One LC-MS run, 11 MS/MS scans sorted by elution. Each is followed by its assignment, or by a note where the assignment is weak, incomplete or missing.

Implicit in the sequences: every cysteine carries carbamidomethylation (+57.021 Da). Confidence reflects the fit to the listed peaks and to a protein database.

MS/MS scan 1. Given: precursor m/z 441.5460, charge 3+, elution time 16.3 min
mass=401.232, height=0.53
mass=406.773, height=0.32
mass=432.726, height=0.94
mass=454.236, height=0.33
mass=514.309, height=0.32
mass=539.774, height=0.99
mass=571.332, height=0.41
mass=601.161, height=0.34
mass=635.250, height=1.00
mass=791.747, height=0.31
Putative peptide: RPFLGSHS[Phospho]VDK
Est. probability: 55%
Lower-ranked matches: RPFLGS[Phospho]HSVDK [45%]
Organism: Homo sapiens
What each peak is (best match): b3 at 401.23; b8-H3PO4^2 at 432.73; b4 at 514.31; b10-H3PO4^2 at 539.77; b5 at 571.33

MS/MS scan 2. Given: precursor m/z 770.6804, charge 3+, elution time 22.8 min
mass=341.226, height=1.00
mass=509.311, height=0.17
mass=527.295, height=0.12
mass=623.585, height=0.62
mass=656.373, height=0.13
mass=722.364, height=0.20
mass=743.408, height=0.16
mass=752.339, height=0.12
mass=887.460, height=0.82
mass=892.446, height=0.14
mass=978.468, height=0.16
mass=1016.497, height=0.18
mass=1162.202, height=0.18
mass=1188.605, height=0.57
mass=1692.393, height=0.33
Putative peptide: EKPKVS[Phospho]DSDNNEGSSFPAPPK
Est. probability: 45%
Lower-ranked matches: EKPKVSDS[Phospho]DNNEGSSFPAPPK [45%]
Organism: Homo sapiens
What each peak is (best match): y5 at 509.31; y6 at 656.37; y7 at 743.41; y9 at 887.46; y10 at 1016.50

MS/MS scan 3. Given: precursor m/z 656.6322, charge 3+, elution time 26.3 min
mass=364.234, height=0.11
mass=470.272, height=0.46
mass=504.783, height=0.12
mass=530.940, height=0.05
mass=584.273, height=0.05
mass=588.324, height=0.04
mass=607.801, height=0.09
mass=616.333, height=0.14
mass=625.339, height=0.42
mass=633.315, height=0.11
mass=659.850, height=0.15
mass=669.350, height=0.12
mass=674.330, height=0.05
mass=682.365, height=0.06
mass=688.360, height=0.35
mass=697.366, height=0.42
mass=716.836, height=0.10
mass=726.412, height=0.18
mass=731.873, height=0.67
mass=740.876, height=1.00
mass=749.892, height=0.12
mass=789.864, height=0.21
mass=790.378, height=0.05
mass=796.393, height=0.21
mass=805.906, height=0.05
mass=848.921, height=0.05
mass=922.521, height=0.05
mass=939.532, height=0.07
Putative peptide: SSSQSGSGPSS[Phospho]PDSVLRPR
Est. probability: 90%
Organism: Homo sapiens
What each peak is: y6^2 at 364.23; y8^2 at 470.27; y9-H3PO4^2 at 504.78; y12-H3PO4^2 at 625.34; y12^2 at 674.33; y14-H3PO4^2 at 697.37; y15-H3PO4^2 at 740.88; y15^2 at 789.86; y8-NH3 at 922.52; y8 at 939.53

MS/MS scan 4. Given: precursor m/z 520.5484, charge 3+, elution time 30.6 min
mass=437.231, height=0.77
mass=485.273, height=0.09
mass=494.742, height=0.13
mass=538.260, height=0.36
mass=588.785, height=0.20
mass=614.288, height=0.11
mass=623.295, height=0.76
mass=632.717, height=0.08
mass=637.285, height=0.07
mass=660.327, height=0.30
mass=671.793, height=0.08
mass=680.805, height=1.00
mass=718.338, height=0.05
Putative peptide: TDS[Phospho]TSDGRPAWMR
Est. probability: 95%
Organism: Homo sapiens
What each peak is: y7^2 at 437.23; y8^2 at 494.74; y9^2 at 538.26; y10^2 at 588.79; y11-H3PO4^2 at 623.30; y5 at 660.33; y12-H3PO4^2 at 680.81

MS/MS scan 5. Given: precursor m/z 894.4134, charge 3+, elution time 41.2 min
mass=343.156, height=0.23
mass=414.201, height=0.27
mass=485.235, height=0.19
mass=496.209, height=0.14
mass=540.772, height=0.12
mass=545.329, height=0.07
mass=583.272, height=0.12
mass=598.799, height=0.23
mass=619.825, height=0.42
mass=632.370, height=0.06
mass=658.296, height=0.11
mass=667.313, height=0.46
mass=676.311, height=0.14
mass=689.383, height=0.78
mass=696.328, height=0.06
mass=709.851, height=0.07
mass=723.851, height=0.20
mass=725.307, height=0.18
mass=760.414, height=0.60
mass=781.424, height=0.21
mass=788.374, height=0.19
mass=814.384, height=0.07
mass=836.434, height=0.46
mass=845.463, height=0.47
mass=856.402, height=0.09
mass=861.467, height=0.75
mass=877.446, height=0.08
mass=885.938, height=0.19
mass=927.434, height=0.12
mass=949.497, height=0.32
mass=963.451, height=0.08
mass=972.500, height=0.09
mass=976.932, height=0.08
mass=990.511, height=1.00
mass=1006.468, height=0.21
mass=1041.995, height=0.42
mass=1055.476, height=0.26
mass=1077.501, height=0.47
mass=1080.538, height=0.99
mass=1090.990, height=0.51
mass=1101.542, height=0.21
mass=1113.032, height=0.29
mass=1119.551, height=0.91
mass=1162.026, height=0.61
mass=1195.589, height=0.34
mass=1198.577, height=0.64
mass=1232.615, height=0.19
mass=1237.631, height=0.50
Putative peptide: KSFSKEELMS[Phospho]SDLEETAGSTSIPK
Est. probability: 45%
Lower-ranked matches: KSFSKEELMSS[Phospho]DLEETAGSTSIPK [40%]
Organism: Homo sapiens
What each peak is (best match): b9^2 at 540.77; y5 at 545.33; b12-H3PO4^2 at 676.31; y7 at 689.38; b12^2 at 725.31; y8 at 760.41; y9 at 861.47; b8 at 949.50; y10-H2O at 972.50; y10 at 990.51; b9 at 1080.54; y11-H2O at 1101.54; y11 at 1119.55

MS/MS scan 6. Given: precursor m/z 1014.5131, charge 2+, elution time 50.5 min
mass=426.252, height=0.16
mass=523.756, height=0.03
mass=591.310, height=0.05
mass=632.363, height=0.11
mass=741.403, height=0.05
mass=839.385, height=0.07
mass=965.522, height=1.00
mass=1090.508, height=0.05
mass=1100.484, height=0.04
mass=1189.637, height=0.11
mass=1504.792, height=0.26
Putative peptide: S[Phospho]RSLPAFPTSSLLTQSQK
Est. probability: 35%
Lower-ranked matches: SRS[Phospho]LPAFPTSSLLTQSQK [25%]; something unlisted [40%]
What each peak is (best match): b4-H3PO4 at 426.25; y5 at 591.31; b7-H3PO4 at 741.40; b7 at 839.39; precursor-H3PO4^2 at 965.52; y11 at 1189.64; y14 at 1504.79

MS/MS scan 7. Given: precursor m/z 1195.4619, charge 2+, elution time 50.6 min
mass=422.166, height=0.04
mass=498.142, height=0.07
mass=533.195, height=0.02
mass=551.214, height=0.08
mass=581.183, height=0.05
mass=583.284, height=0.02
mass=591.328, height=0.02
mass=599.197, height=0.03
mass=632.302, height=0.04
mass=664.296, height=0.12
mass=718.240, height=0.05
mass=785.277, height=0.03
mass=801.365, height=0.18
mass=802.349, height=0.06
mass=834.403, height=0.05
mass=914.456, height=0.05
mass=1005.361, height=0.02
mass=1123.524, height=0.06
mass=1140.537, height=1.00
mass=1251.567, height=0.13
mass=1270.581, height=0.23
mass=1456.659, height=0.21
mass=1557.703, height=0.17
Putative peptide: GYTS[Phospho]DDDTWEPEIHLEDCK
Est. probability: 35%
Lower-ranked matches: GYTSDDDT[Phospho]WEPEIHLEDCK [20%]; GYT[Phospho]SDDDTWEPEIHLEDCK [15%]; GY[Phospho]TSDDDTWEPEIHLEDCK [15%]
Organism: Homo sapiens
What each peak is (best match): y3 at 422.17; y4-H2O at 533.20; y4 at 551.21; y5 at 664.30; y6 at 801.37; y7 at 914.46; y9-NH3 at 1123.52; y9 at 1140.54; y10-H2O at 1251.57

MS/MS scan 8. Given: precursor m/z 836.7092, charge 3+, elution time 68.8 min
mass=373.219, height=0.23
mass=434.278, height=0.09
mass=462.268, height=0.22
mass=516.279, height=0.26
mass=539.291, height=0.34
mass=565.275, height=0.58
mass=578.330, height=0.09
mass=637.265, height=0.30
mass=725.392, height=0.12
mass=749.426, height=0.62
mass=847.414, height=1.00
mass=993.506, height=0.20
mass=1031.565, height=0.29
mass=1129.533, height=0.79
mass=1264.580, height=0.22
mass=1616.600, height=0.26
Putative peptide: CQPGGGPPS[Phospho]PPPGIPGQPLPS[Phospho]PTR
Est. probability: 60%
Lower-ranked matches: something unlisted [40%]
What each peak is: y3 at 373.22; int(PPPGI) at 462.27; y10-H3PO4^2 at 516.28; y5-H3PO4 at 539.29; y10^2 at 565.28; y5 at 637.27; y7-H3PO4 at 749.43; y7 at 847.41; y10-H3PO4 at 1031.57; y10 at 1129.53

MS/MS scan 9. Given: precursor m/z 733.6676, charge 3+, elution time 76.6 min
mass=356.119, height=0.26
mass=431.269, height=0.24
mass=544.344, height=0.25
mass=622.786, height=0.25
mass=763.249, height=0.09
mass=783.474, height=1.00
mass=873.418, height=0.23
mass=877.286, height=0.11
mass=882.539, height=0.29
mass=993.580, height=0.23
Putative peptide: EDEMEENLTQVGS[Phospho]ILGNLK
Est. probability: 90%
Organism: Homo sapiens
What each peak is: y4 at 431.27; y5 at 544.34; b6 at 763.25; y8-H3PO4 at 783.47; b7 at 877.29; y9-H3PO4 at 882.54

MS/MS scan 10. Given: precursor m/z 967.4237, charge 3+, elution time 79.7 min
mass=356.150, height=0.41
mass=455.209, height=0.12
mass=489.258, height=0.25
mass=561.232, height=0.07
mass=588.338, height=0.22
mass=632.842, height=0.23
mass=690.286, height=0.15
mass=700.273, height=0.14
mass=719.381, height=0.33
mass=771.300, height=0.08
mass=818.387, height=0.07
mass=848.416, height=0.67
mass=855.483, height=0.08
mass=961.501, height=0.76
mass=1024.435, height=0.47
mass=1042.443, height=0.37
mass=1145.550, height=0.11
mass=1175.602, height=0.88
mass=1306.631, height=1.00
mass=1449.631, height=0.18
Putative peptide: ESEKQQDS[Phospho]QPEEVMDVLEMVENVK
Est. probability: 45%
Lower-ranked matches: ES[Phospho]EKQQDSQPEEVMDVLEMVENVK [45%]
Organism: Homo sapiens
What each peak is (best match): int(PEEV) at 455.21; y4 at 489.26; y5 at 588.34; y6 at 719.38; y7 at 848.42; y8 at 961.50; b9-H3PO4 at 1042.44; y10 at 1175.60; y11 at 1306.63

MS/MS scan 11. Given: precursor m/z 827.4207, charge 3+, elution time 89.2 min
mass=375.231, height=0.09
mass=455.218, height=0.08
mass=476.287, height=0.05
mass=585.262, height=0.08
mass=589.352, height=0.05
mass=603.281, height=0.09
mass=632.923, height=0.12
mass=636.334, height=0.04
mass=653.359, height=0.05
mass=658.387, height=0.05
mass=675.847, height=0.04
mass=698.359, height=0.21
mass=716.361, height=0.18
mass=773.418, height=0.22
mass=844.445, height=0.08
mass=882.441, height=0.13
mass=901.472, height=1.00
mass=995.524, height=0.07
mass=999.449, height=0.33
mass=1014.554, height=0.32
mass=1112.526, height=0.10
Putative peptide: QLTEMLPSILNQLGADS[Phospho]LTSLR
Est. probability: 70%
Lower-ranked matches: QLTEMLPSILNQLGADSLT[Phospho]SLR [10%]; QLTEMLPSILNQLGADSLTS[Phospho]LR [5%]
Organism: Homo sapiens
What each peak is (best match): y3 at 375.23; b4-NH3 at 455.22; y4 at 476.29; b5-H2O at 585.26; b5 at 603.28; int(PSILNQ) at 653.36; y6-H3PO4 at 658.39; b6-H2O at 698.36; b6 at 716.36; y7-H3PO4 at 773.42; y8-H3PO4 at 844.45; b8-H2O at 882.44; y9-H3PO4 at 901.47; b9-H2O at 995.52; y9 at 999.45; y10-H3PO4 at 1014.55; y10 at 1112.53

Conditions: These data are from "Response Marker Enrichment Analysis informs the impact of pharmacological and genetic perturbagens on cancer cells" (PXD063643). Sample from Homo sapiens. Sample conditions: strain: MV4-11; material: acute myeloid leukaemia cell line cells; health: acute myeloid leukaemia; treatment: cytarabine; dose: 2 µM; time: 2 h; extract: phosphopeptide enrichment (TiO2). The peptides result from digestion with trypsin. Analysis was carried out on Q Exactive.